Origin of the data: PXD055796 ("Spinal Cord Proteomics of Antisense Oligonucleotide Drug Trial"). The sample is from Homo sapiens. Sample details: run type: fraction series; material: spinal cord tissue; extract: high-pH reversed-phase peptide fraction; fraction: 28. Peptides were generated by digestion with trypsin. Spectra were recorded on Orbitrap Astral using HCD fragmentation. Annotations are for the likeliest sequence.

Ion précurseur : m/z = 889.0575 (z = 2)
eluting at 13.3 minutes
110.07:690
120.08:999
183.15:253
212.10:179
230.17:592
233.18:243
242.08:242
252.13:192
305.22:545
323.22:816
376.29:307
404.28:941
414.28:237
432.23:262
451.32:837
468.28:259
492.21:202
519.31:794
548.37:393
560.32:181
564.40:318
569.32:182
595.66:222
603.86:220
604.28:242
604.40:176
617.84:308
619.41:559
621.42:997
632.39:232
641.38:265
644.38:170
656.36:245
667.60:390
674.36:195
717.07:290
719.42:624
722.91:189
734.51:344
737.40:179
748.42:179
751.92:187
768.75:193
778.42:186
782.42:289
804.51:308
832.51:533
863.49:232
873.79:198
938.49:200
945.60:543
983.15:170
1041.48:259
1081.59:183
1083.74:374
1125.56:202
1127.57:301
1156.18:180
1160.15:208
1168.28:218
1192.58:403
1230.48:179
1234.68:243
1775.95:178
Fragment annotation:
451.32: y1 +K[TMTpro]
564.40: y2 +I
621.42: y3 +G
734.51: y4 +I
945.60: y6 +PN
404.28: b1 +[TMTpro]-V
519.31: b2 +D
632.39: b3 +L
719.42: b4 +S
832.51: b5 +L
376.29: a1
604.40: a3
804.51: a5
305.22: whole tag
Ranked matches:
1. [TMTpro]-VDLSLPNIGIK[TMTpro], probability 0.99
Modified residues: a TMTpro tag on the N-terminus and a TMTpro tag on K11 | Calculated mass: 1776.1006 Da | Mass error: -0.1 ppm | Measured neutral mass: 1776.100 Da | Stretches of unproven order: P6-N7